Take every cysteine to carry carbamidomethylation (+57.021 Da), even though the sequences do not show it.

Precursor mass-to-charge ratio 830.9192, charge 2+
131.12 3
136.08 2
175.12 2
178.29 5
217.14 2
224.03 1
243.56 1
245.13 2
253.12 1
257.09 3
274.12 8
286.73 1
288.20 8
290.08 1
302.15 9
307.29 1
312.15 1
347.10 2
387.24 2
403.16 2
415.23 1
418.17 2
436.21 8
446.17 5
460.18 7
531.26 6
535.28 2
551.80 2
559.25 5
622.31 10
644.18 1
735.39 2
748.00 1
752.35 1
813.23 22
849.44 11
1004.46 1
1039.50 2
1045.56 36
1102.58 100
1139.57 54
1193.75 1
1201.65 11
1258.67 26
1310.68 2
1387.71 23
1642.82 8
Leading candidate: LCEGVGPVNISVSSSR, leaning, 70% or ICEGVGPVNISVSSSR, doubtful, 25%
Measured neutral mass: 1659.824 Da
Fragment matches for the leading candidate:
y11: 1102.58
y10: 1045.56
y13: 1258.67
y14: 1387.71
y12: 1201.65
y8: 849.44
y6: 622.31
y4: 436.21
b2: 274.12
b4: 460.18
a5: 531.26
b5: 559.25
int. CEGV: 446.17
b3: 403.16
y11^2: 551.80
y1: 175.12
int. CEG: 347.10
y5: 535.28
y7: 735.39
int. CE: 290.08

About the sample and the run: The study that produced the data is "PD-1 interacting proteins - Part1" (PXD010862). Sampled organism(s): Mus musculus. Experimental condition: material: CD4+ effector T cells; extract: Strep-Tactin affinity purification of PD-1 complexes. Enzyme: trypsin. Note that the instrument was Orbitrap Fusion Lumos. Where isotope peaks gave a fragment's charge, it was converted to its singly charged m/z.